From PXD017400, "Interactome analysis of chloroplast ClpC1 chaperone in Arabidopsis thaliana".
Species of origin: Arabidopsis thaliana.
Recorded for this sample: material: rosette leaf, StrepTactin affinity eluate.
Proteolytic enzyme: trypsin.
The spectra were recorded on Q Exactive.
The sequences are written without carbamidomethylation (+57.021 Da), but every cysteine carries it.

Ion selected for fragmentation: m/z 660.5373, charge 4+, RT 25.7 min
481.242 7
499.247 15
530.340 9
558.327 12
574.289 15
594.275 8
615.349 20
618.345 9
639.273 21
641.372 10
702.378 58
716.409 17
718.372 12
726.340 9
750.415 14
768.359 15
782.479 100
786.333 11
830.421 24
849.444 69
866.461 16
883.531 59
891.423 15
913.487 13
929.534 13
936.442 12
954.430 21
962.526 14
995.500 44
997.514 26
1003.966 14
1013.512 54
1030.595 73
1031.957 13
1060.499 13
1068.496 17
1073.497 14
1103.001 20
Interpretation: LHGSEDFDDDDDDSFNVWNLRK (confidence 0.60)
Fragment matches:
530.340 → y4
639.273 → b6
716.409 → y5
786.333 → b7
929.534 → y7